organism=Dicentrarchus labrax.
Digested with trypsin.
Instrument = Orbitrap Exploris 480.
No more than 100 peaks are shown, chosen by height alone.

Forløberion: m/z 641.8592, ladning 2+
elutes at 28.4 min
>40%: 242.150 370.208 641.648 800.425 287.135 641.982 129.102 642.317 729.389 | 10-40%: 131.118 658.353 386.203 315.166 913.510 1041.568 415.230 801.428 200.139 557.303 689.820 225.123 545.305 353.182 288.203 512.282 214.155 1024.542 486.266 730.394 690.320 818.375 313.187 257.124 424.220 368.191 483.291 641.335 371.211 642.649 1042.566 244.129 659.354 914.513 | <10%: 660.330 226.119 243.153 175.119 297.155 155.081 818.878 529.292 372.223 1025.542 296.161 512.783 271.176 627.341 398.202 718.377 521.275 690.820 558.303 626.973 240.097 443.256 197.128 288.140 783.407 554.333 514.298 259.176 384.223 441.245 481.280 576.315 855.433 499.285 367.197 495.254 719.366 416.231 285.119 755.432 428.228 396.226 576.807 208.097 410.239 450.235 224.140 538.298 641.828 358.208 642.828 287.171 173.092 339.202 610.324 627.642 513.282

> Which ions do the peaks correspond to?
  155.08 internal-PG
  173.09 internal-AT
  200.14 internal-AK
  214.16 a2
  224.14 b2-H2O
  225.12 b2-NH3
  226.12 internal-AAT-H2O
  242.15 b2
  243.15 b2 13C
  244.13 internal-AAT
  257.12 internal-QQ
  271.18 internal-AAK
  287.14 y3
  288.14 y3 13C
  313.19 internal-QLA
  315.17 internal-AATA
  353.18 b3-NH3
  370.21 b3
  371.21 b3 13C
  372.22 internal-TAAK
  384.22 internal-QLAA
  398.20 y4-NH3
  415.23 y4
  416.23 y4 13C
  441.25 internal-QQLA
  483.29 b4
  486.27 y5
  512.28 y11-H2O 2+
  512.78 y11-H2O 2+ 13C
  513.28 y11-H2O 2+ 13C2
  554.33 b5
  557.30 y6
  558.30 y6 13C
  576.32 y12-H2O 2+
  576.81 y12-NH3 2+
  658.35 y7
  659.35 y7 13C
  729.39 y8
  730.39 y8 13C
  783.41 y9-NH3
  800.43 y9
  801.43 y9 13C
  913.51 y10
  914.51 y10 13C
  1024.54 y11-NH3
  1025.54 y11-NH3 13C
  1041.57 y11
  1042.57 y11 13C

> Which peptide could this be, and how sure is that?
LQQLAATAAKPGN (secure)

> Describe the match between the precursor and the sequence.
Calculation gives m/z 641.8593, hence an error of -0.2 ppm.

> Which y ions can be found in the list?
y3, y4, y5, y6, y7, y8, y9, y10 and y11.